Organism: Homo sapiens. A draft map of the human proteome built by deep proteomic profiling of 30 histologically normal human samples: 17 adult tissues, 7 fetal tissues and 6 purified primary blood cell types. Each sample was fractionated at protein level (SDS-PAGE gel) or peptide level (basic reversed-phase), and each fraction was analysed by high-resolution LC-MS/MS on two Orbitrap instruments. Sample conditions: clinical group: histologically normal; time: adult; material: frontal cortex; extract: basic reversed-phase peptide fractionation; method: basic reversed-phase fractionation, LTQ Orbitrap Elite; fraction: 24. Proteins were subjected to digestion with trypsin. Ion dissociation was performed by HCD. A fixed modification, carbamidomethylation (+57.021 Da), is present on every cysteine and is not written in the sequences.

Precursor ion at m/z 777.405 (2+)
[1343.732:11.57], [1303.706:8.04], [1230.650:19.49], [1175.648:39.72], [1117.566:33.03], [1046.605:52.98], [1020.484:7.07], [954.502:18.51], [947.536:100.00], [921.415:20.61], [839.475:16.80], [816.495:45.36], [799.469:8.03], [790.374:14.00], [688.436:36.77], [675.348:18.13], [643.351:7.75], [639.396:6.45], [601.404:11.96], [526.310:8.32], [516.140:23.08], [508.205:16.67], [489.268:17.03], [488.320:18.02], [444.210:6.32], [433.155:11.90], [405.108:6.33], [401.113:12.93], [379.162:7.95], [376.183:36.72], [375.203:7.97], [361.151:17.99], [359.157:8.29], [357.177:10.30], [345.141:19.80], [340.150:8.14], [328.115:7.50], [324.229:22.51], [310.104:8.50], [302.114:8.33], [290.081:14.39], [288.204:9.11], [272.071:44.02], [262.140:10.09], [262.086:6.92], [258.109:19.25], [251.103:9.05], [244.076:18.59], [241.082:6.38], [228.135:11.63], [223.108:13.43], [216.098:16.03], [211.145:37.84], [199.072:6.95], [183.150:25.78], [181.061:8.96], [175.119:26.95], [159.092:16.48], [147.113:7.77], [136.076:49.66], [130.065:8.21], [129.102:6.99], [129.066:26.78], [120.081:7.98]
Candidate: YSQEVMQSLSILR [firm, 99%]
Formula: C67H112N18O22S
Intensity explained: 47%
Source protein: OTU domain-containing protein 7B (OTUD7B, Q6GQQ9)
Neutral mass: 1552.795 Da
Order not shown by the fragments: Y1-S2, S10-I11
Ions assigned: Imm-Y = 136.076, y1 = 175.119, int(SQ) = 216.098, a2 = 223.108, b2 = 251.103, int(QE) = 258.109, y2 = 288.204, int(SQE) = 345.141, int(QEV) = 357.177, b3-H2O = 361.151, b3 = 379.162, int(SQEV) = 444.210, y4 = 488.320, b4 = 508.205, y5 = 601.404, y11-H2O²⁺ = 643.351, y6 = 688.436, y7-NH3 = 799.469, y7 = 816.495, y8 = 947.536, y9 = 1046.605, y10 = 1175.648, y11 = 1303.706